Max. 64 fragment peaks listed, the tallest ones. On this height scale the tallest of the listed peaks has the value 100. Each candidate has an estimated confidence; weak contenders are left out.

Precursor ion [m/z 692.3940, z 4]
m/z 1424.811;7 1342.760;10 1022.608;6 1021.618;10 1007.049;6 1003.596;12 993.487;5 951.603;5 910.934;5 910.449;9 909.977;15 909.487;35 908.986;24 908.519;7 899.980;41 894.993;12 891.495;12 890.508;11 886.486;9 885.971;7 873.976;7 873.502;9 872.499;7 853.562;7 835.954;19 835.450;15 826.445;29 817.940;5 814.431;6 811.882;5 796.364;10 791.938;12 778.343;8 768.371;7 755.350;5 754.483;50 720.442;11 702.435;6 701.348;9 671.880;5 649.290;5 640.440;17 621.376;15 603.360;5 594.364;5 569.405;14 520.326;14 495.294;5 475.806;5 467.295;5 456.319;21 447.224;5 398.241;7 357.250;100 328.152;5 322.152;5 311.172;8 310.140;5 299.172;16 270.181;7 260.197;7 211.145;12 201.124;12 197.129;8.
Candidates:
- VGLLHTVSTLPSHPE[+14.0157]SFPVNALVPIK | 85%
Formula: C129H208N32O35 | Calculated monoisotopic mass: 2765.5480 Da | Precursor mass error: -0.4 ppm | Share of listed intensity explained: 78% | Bond coverage: 17 of 25 | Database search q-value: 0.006 | Protein match: biotin synthase (FUG_LOCUS431632, A0A4E9EF55) | Location: 310-335 | Taxon: Gibberella zeae | Measured neutral mass: 2765.547 Da
Peak labels: 260.20 [y2+], 357.25 [y3+], 456.32 [y4+], 569.41 [y5+], 640.44 [y6+], 754.48 [y7+], 853.56 [y8+], 475.81 [y9++], 1424.81 [y13+], 270.18 [b3+], 520.33 [b5+], 621.38 [b6+], 720.44 [b7+], 908.52 [b9+], 1021.62 [b10+], 1342.76 [b13+], 671.88 [b13++], 791.94 [b15++], 835.45 [b16++], 908.99 [b17++], 1007.05 [b19++], 467.30 [y9-NH3++], 702.44 [b7-H2O+], 890.51 [b9-H2O+], 1003.60 [b10-H2O+], 826.45 [b16-H2O++], 899.98 [b17-H2O++], 197.13 [int. PV], 201.12 [int. TV], 211.15 [int. LP], 299.17 [int. NAL], 310.14 [int. PE[+14.0157]S-H2O], 311.17 [int. PVN], 322.15 [int. PSH], 328.15 [int. PE[+14.0157]S], 398.24 [int. VNAL], 495.29 [int. PVNAL], 594.36 [int. PVNALV], 835.95 [b16++ isotope], 909.49 [b17++ isotope]

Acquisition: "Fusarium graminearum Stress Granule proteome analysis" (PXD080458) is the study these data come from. Biological source: Fusarium graminearum. Sample details: extract: stress granule-enriched fraction. Protein digestion was performed with trypsin. For these measurements the instrument was Q Exactive.